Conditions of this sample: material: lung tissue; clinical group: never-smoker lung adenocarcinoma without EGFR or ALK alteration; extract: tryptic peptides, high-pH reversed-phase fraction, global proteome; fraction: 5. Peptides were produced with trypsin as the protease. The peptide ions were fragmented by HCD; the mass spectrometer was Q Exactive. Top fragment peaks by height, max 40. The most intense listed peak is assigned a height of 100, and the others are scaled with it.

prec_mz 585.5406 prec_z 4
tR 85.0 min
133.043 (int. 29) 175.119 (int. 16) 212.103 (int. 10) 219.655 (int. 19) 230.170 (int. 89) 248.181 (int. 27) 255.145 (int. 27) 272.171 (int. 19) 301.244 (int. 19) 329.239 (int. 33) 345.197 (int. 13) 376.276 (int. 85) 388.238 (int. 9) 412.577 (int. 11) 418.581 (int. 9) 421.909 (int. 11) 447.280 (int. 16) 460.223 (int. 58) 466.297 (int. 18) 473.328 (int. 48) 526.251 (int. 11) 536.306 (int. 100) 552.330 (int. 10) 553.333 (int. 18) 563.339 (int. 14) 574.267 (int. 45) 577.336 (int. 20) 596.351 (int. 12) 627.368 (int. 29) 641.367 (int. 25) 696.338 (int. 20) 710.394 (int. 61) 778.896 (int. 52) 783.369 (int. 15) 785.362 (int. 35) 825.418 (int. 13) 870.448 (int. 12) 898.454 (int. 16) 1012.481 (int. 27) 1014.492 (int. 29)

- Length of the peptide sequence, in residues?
  Number of residues: 15.

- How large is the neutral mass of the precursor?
  It is 2338.133 Da, since (m/z − 1.00728) × 4 gives that value.

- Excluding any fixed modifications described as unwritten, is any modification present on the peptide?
  Affirmative: a TMT 6/10/11-plex tag on the N-terminus, carbamidomethylation on C10, carbamidomethylation on C13, carbamidomethylation on C14 and a TMT 6/10/11-plex tag on K15.

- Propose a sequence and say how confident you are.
  [+229.1629]-VHTGLRPYQC[+57.0215]DSC[+57.0215]C[+57.0215]K[+229.1629]
Est. probability: 99%

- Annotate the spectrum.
  immonium C(cam) 133.043
cleaved tag 230.170
a1 301.244
b1 329.239
y1 376.276
b6 2+ 447.280
b2 466.297
y2 536.306
b8 2+ 577.336
b9 2+ 641.367
y3 696.338
b11 2+ 778.896
y4 783.369
Likely also present: [+229.1629]-DDNPNLPR, charge 2, m/z 585.31; its peaks: y1 175.119, y2 272.171, b2 460.223, b3 574.267, y5 596.351, y6 710.394, b5 785.362, y7 825.418